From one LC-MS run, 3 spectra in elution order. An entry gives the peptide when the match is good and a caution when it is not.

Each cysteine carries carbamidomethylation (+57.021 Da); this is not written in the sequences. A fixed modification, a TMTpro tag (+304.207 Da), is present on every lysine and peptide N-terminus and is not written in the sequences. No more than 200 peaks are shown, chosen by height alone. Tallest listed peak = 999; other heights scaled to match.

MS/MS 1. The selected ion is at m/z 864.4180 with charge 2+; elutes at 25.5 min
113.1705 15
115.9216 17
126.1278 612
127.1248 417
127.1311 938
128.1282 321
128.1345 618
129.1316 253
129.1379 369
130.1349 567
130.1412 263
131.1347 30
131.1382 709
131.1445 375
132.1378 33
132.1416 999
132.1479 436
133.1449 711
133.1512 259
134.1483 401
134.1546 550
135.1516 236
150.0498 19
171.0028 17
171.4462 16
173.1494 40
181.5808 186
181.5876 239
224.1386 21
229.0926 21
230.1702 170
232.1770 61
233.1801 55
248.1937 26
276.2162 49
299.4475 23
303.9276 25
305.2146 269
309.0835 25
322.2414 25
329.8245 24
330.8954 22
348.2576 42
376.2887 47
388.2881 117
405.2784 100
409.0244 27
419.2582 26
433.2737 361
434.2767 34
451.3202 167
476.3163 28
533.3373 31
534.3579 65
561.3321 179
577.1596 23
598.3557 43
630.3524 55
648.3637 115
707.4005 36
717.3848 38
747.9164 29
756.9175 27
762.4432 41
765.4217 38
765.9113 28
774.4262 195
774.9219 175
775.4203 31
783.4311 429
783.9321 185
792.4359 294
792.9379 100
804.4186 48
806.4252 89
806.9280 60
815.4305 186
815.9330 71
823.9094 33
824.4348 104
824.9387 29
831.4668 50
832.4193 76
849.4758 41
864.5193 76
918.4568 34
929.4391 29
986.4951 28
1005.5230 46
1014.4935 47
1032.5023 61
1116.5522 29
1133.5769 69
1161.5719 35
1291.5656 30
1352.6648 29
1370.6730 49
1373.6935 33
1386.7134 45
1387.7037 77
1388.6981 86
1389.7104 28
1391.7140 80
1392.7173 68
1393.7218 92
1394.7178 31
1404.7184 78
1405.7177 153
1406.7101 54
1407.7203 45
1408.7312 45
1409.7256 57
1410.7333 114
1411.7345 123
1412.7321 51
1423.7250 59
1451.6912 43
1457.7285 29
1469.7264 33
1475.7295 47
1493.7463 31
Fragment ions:
| m/z | ion |
|---|---|
| 451.3202 | y1 +K |
| 598.3557 | y2 +M(+15.99) |
| 433.2737 | b1 +Q |
| 561.3321 | b2 +Q |
| 648.3637 | b3 +S |
| 534.3579 | y2-CH4SO |
| 762.4432 | y4-CH4SO |
| 849.4758 | y5-CH4SO |
| 630.3524 | b3-H2O |
| 717.3848 | b4-H3PO4 |
| 804.4186 | b5-H3PO4 |
| 918.4568 | b6-H3PO4 |
| 1032.5023 | b7-H3PO4 |
| 405.2784 | a1 |
| 533.3373 | a2 |
| 815.4305 | parent-H3PO4^2+ |
| 832.4193 | parent-CH4SO^2+ |
| 305.2146 | tag ion |
| 126.1278 | reporter ion |
| 127.1248 | reporter ion |
| 127.1311 | reporter ion |
| 128.1282 | reporter ion |
| 128.1345 | reporter ion |
| 129.1316 | reporter ion |
| 129.1379 | reporter ion |
| 130.1349 | reporter ion |
| 130.1412 | reporter ion |
| 131.1347 | reporter ion |
| 131.1382 | reporter ion |
| 131.1445 | reporter ion |
| 132.1378 | reporter ion |
| 132.1416 | reporter ion |
| 132.1479 | reporter ion |
| 133.1449 | reporter ion |
| 133.1512 | reporter ion |
| 134.1483 | reporter ion |
| 134.1546 | reporter ion |
| 135.1516 | reporter ion |
| 434.2767 | b1 13C |
| 815.9330 | parent-H3PO4^2+ 13C |
ID: QQSS(+79.97)SNNM(+15.99)K
Confidence in the match: 60%
Runners-up: QQSSS(+79.97)NNM(+15.99)K, probability 35%
Positional isomers that this scan does not fully resolve.

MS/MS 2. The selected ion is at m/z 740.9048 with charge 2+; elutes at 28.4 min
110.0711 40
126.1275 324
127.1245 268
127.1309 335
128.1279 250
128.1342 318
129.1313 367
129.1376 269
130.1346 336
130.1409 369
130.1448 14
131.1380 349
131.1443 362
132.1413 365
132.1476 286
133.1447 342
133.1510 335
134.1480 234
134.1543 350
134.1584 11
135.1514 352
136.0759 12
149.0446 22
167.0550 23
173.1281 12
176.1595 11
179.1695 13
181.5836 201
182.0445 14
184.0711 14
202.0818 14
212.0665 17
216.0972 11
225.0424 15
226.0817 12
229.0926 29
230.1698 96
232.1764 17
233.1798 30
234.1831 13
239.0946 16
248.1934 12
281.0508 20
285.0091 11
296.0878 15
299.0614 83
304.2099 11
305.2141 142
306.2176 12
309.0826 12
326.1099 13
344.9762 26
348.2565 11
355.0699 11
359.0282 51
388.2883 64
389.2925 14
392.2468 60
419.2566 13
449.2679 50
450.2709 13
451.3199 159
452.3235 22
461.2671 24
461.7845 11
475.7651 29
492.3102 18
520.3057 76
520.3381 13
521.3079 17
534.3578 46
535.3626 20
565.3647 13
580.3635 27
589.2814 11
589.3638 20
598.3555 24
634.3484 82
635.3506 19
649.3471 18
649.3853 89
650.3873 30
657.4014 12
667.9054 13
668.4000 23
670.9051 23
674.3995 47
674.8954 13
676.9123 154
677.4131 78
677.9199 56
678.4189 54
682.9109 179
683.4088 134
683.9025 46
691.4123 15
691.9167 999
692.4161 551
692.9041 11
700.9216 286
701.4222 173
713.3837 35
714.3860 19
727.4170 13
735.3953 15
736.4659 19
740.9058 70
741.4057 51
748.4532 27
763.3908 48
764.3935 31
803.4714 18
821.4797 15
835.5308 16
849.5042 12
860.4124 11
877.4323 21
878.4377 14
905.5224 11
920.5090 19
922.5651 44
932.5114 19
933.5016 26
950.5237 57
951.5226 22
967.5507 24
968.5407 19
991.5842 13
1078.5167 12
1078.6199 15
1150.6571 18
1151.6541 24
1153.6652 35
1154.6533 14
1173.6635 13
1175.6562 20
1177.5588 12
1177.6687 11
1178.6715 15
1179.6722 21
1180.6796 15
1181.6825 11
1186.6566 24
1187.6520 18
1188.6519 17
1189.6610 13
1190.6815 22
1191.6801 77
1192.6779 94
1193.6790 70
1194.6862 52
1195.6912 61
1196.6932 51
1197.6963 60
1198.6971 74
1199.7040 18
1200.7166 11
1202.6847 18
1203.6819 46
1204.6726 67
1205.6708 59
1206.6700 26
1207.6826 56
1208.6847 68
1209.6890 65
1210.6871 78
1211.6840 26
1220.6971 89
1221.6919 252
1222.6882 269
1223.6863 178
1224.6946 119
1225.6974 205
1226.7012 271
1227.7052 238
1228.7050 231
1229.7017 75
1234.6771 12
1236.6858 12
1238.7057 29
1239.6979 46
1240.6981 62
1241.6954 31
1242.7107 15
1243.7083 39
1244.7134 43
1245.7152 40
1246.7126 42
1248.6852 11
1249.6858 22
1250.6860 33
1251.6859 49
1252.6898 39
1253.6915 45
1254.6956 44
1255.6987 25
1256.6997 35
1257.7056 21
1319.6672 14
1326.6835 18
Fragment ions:
| m/z | ion |
|---|---|
| 451.3199 | y1 +K |
| 580.3635 | y2 +E |
| 736.4659 | y3 +R |
| 835.5308 | y4 +V |
| 922.5651 | y5 +S |
| 461.7845 | y5^2+ |
| 392.2468 | b1 +S |
| 991.5842 | y6-H3PO4 |
| 461.2671 | b2-H3PO4 |
| 803.4714 | b5-H3PO4 |
| 932.5114 | b6-H3PO4 |
| 691.9167 | parent-H3PO4^2+ |
| 740.9058 | parent^2+ |
| 305.2141 | tag ion |
| 126.1275 | reporter ion |
| 127.1245 | reporter ion |
| 127.1309 | reporter ion |
| 128.1279 | reporter ion |
| 128.1342 | reporter ion |
| 129.1313 | reporter ion |
| 129.1376 | reporter ion |
| 130.1346 | reporter ion |
| 130.1409 | reporter ion |
| 130.1448 | reporter ion |
| 131.1380 | reporter ion |
| 131.1443 | reporter ion |
| 132.1413 | reporter ion |
| 132.1476 | reporter ion |
| 133.1447 | reporter ion |
| 133.1510 | reporter ion |
| 134.1480 | reporter ion |
| 134.1543 | reporter ion |
| 134.1584 | reporter ion |
| 135.1514 | reporter ion |
| 306.2176 | tag ion 13C |
| 452.3235 | y1 13C |
| 692.4161 | parent-H3PO4^2+ 13C |
| 741.4057 | parent^2+ 13C |
ID: SS(+79.97)SVREK
Confidence in the match: 95%

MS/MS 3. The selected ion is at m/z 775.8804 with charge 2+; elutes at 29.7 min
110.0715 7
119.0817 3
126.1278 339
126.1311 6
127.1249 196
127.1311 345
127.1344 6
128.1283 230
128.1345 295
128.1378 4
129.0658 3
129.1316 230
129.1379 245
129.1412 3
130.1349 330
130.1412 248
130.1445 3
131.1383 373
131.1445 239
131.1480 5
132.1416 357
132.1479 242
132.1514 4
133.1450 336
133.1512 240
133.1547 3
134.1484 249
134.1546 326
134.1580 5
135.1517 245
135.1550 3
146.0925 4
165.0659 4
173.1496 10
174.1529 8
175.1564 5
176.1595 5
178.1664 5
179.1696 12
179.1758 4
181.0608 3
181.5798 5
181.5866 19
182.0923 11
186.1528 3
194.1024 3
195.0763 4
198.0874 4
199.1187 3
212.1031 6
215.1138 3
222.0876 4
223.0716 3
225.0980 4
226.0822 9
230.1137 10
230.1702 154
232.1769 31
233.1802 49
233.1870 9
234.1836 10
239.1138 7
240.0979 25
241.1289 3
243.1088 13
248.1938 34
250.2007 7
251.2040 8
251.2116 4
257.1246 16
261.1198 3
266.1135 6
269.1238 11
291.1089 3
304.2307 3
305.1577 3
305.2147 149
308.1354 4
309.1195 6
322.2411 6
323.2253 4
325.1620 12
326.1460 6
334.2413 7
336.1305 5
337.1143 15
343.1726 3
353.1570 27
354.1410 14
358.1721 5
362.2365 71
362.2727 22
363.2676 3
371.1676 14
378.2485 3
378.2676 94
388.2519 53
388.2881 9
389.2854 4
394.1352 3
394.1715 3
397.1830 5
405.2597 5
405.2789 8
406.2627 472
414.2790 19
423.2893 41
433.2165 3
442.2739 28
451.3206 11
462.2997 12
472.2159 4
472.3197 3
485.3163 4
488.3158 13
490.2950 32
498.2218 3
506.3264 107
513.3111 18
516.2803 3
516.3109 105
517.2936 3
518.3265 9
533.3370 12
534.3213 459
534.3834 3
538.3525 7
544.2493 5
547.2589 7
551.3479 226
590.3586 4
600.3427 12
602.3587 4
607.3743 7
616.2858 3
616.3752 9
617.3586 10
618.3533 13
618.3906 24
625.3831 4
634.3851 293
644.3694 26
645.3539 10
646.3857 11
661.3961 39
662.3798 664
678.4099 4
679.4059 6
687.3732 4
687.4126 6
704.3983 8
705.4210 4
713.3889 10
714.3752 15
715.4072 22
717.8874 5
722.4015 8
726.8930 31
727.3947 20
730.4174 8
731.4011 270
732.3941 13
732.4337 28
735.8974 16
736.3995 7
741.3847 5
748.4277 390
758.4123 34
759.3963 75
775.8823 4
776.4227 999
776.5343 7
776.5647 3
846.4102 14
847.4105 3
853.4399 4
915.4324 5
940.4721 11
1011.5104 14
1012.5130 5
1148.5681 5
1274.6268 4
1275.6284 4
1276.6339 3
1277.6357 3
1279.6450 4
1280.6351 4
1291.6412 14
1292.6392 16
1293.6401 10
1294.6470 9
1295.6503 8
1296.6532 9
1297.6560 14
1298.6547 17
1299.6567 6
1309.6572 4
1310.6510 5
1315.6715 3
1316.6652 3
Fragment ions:
| m/z | ion |
|---|---|
| 451.3206 | y1 +K |
| 538.3525 | y2 +S |
| 442.2739 | b1 +H |
| 513.3111 | b2 +A |
| 600.3427 | b3 +S |
| 846.4102 | b5 +MD |
| 607.3743 | y3-H3PO4 |
| 722.4015 | y4-H3PO4 |
| 853.4399 | y5-H3PO4 |
| 940.4721 | y6-H3PO4 |
| 1011.5104 | y7-H3PO4 |
| 915.4324 | b6-H3PO4 |
| 414.2790 | a1 |
| 485.3163 | a2 |
| 726.8930 | parent-H3PO4^2+ |
| 775.8823 | parent^2+ |
| 110.0715 | imm(H) |
| 305.2147 | tag ion |
| 126.1278 | reporter ion |
| 126.1311 | reporter ion |
| 127.1249 | reporter ion |
| 127.1311 | reporter ion |
| 127.1344 | reporter ion |
| 128.1283 | reporter ion |
| 128.1345 | reporter ion |
| 128.1378 | reporter ion |
| 129.1316 | reporter ion |
| 129.1379 | reporter ion |
| 129.1412 | reporter ion |
| 130.1349 | reporter ion |
| 130.1412 | reporter ion |
| 130.1445 | reporter ion |
| 131.1383 | reporter ion |
| 131.1445 | reporter ion |
| 131.1480 | reporter ion |
| 132.1416 | reporter ion |
| 132.1479 | reporter ion |
| 132.1514 | reporter ion |
| 133.1450 | reporter ion |
| 133.1512 | reporter ion |
| 133.1547 | reporter ion |
| 134.1484 | reporter ion |
| 134.1546 | reporter ion |
| 134.1580 | reporter ion |
| 135.1517 | reporter ion |
| 135.1550 | reporter ion |
| 727.3947 | parent-H3PO4^2+ 13C |
| 847.4105 | b5 13C |
| 1012.5130 | y7-H3PO4 13C |
ID: HASMDS(+79.97)SK
Confidence in the match: 90%

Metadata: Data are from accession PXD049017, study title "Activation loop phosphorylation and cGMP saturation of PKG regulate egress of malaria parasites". The sample material stems from Plasmodium falciparum 3D7. Saponin-lysed schizonts, urea extraction, LysC/trypsin digestion, TMTpro 18-plex labelling, SMOAC (TiO2 and Fe-NTA) phosphopeptide enrichment, high-pH reversed-phase fractionation; nanoLC on 50 cm EASY-Spray column, Orbitrap DDA with HCD MS2 and SPS MS3. Recorded for this sample: strain: 3D7; material: schizonts; treatment: compound 2 for 2 h then washout for 15 min; extract: phosphopeptides (SMOAC TiO2 and Fe-NTA), high pH reversed-phase fraction; tmt mix: PKG-GFP control, pkg T695A and pkg T695E lines (rapamycin treated), 3 biological x 2 technical replicates; fraction: 4. Digestion protease: trypsin. Fragmentation was carried out by HCD, with Orbitrap Eclipse as the instrument.